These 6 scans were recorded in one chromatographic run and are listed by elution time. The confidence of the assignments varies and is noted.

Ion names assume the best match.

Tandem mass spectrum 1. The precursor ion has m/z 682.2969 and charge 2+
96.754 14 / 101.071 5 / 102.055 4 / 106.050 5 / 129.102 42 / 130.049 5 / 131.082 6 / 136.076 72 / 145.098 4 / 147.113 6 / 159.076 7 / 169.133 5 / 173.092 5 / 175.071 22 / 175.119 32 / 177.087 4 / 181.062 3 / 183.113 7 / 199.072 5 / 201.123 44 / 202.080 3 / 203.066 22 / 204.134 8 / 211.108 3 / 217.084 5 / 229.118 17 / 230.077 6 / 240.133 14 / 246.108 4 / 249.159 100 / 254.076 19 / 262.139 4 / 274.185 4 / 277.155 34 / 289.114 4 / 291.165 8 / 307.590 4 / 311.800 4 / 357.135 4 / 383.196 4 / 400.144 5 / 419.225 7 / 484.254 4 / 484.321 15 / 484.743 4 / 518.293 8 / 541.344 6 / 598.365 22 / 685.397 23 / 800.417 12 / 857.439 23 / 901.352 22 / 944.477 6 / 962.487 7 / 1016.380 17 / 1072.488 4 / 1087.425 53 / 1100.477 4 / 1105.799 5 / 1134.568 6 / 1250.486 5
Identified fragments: nothing assigned
ID: unknown

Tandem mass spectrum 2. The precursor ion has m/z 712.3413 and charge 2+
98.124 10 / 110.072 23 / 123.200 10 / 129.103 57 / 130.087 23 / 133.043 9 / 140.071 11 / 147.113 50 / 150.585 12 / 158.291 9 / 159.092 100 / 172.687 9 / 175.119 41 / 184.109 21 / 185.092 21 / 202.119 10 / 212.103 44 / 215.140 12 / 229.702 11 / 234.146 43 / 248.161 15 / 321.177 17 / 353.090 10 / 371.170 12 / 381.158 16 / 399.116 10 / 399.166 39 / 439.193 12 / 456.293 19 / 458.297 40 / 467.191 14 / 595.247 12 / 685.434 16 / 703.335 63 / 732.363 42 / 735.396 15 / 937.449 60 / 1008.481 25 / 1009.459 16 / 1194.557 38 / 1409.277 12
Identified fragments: nothing assigned
ID: not identified

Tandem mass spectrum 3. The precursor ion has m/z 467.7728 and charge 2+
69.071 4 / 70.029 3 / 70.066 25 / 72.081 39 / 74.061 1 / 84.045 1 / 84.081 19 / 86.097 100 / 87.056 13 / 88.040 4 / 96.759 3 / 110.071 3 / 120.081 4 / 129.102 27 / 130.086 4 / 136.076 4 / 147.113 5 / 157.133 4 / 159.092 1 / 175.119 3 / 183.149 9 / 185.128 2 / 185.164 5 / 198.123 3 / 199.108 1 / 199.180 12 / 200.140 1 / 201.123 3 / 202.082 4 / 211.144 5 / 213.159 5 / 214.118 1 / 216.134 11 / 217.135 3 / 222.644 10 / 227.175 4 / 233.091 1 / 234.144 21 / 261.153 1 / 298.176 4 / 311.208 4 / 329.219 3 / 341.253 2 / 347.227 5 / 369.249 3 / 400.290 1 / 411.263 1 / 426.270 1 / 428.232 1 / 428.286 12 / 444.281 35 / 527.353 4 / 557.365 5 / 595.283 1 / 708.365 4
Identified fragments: y_1 +K = 147.11; y_2 +S = 234.14; y_3 +L = 347.23; b_2 +KS = 216.13; y_1-H2O = 129.10; y_1-NH3 = 130.09; y_3-H2O = 329.22; b_2-H2O = 198.12; b_2-NH3 = 199.11; b_3-NH3 = 298.18; internal IL-CO = 199.18; internal LS = 201.12; internal IL = 227.18; imm. V = 72.08; imm. K-NH3 = 84.08; imm. L/I = 86.10; b_2 13C = 217.14
ID: KSVC[Carbamidomethyl]ILSK, low
Probably co-isolated: SKLVVNSDIPLSK/3 at m/z 467.28, with b_4 = 428.29; y_4 = 444.28; b_5 = 527.35; y_5 = 557.37

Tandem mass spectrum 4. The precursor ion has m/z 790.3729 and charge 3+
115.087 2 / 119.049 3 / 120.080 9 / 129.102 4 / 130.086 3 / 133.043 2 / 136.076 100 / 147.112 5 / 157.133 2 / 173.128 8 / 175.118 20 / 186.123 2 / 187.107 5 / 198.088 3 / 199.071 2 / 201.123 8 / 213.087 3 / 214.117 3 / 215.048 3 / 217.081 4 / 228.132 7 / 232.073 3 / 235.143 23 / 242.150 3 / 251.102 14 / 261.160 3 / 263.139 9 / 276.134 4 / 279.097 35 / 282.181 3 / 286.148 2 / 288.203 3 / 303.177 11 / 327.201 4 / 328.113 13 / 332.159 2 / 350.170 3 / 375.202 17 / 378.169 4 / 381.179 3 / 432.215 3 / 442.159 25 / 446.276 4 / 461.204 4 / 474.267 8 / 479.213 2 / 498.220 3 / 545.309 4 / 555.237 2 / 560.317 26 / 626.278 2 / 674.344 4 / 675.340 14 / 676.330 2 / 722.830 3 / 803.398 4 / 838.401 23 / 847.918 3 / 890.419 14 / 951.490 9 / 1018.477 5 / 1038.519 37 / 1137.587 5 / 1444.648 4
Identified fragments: y_1 +R = 175.12; y_2 +Q = 303.18; y_4 +EK = 560.32; y_5 +D = 675.34; b_2 +YD = 279.10; y_2-NH3 = 286.15; a_2 = 251.10; imm. Y = 136.08
ID: YDSAMQDLQKAQSDLDEKQR, low
Probably co-isolated: YDYVSLYDGNTLR/2 at m/z 789.87, with y_2 = 288.20; b_3 = 442.16; y_7 = 838.40; y_8 = 951.49; y_9 = 1038.52; y_10 = 1137.59

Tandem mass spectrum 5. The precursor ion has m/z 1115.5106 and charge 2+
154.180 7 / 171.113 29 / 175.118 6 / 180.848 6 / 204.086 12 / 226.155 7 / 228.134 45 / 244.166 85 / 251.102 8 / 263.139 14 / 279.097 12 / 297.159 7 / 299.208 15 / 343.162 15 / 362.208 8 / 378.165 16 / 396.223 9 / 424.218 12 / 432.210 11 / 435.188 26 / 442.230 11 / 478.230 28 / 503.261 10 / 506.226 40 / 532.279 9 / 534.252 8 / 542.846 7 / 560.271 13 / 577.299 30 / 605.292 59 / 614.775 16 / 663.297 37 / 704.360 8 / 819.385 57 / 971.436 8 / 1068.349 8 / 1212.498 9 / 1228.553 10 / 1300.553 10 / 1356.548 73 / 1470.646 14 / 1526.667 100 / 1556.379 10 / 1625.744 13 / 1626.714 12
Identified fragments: nothing assigned
ID: no reliable match

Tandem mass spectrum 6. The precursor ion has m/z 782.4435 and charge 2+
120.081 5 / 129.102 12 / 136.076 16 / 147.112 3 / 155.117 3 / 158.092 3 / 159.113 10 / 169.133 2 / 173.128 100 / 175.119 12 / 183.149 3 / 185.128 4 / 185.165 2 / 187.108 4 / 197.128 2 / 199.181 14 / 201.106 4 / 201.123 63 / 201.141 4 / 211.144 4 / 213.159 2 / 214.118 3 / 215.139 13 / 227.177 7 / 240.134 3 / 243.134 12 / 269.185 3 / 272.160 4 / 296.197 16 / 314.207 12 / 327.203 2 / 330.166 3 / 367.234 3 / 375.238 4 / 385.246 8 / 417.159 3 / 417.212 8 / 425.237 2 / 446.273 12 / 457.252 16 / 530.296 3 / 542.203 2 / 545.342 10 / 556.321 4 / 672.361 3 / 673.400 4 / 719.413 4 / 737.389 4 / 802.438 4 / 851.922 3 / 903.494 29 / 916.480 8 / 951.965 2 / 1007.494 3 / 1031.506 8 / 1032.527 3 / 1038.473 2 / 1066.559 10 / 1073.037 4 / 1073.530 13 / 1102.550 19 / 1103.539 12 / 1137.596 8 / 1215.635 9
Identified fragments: y_1 +K = 147.11; y_6 = 719.41; y_8 +PS = 903.49; y_9 +Y = 1066.56; y_10 +A = 1137.60; b_2 +LL = 227.18; b_3 +S = 314.21; y_1-H2O = 129.10; y_2-NH3 = 201.12; b_3-H2O = 296.20; b_11-H2O = 1215.64; a_2 = 199.18; internal SIA = 272.16; internal LSIA = 385.25; imm. Y = 136.08
ID: LLSIAYPSPYQIAK, fairly high
Molecular formula: C75H118N16O20; Calculated mass: 1562.8708 Da; Intensity explained: 37%; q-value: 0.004

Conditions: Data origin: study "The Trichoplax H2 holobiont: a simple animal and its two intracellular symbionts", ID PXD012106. The sample was prepared from Trichoplax sp. H2. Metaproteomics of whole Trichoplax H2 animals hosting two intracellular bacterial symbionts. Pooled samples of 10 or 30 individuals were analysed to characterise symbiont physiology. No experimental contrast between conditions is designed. Conditions of this sample: material: whole animals. The digest was prepared with trypsin. Note that the data were acquired on Q Exactive with HCD fragmentation.